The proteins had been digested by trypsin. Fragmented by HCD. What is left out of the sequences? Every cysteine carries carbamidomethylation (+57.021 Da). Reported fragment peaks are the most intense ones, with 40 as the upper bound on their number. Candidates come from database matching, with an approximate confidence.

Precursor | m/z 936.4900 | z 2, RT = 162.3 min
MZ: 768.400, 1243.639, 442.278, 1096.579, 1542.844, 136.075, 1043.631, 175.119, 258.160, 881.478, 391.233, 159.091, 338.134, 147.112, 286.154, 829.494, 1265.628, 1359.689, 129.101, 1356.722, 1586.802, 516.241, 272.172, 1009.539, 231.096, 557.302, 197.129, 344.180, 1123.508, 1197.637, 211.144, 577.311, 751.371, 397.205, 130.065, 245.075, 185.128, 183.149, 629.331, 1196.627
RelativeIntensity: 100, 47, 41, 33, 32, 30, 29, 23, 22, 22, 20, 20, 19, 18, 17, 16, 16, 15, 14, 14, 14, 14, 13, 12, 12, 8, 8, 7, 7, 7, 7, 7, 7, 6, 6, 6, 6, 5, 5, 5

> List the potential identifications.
{"WVTEIFSQIPNN[+0.9840]GLPR": "very high"}

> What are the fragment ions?
175.119 -> y1 +R, 272.172 -> y2 +P, 442.278 -> y4 +GL, 557.302 -> y5 +N[+0.9840], 768.400 -> y7 +PN, 881.478 -> y8 +I, 1009.539 -> y9 +Q, 1096.579 -> y10 +S, 1243.639 -> y11 +F, 1356.722 -> y12 +I, 1586.802 -> y14 +TE, 286.154 -> b2 +WV, 516.241 -> b4 +TE, 629.331 -> b5 +I, 751.371 -> y7-17, 258.160 -> a2, 183.149 -> internal-IP-28, 211.144 -> internal-IP, 231.096 -> internal-TE, 344.180 -> internal-TEI, 159.091 -> immonium W

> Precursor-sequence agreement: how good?
Since the calculated m/z is 936.4862, the error works out to +4.1 ppm.